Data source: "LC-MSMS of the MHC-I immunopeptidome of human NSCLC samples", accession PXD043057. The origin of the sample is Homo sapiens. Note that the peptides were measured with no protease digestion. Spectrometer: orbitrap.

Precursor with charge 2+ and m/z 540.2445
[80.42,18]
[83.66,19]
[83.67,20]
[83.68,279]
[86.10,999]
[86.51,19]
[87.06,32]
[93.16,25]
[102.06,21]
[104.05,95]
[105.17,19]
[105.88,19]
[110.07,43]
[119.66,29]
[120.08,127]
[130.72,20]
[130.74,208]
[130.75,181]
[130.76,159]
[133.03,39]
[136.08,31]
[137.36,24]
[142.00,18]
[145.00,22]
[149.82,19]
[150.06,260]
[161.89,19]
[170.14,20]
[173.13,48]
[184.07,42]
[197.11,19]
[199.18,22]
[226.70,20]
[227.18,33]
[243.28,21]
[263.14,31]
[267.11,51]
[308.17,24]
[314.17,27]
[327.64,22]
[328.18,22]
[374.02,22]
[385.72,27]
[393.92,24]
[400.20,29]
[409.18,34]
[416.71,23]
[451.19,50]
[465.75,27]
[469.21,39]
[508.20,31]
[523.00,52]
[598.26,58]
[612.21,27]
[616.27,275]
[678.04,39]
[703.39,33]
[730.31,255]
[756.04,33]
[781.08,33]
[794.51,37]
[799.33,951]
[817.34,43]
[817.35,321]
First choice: HETTFNSIM
P(correct): 99%
Close rivals: none close
Modified residues: none
Chemical formula: C46H70N12O16S
Cleavages seen: 6 of 8
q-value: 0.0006
Labelled peaks: 150.06 (y1); 263.14 (y2); 267.11 (b2); 469.21 (b4); 616.27 (b5); 730.31 (b6); 817.35 (b7); 409.18 (b7^2); 451.19 (b4-H2O); 598.26 (b5-H2O); 799.33 (b7-H2O); 86.10 (L/I immonium); 87.06 (N immonium); 102.06 (E immonium); 104.05 (M immonium); 110.07 (H immonium); 120.08 (F immonium)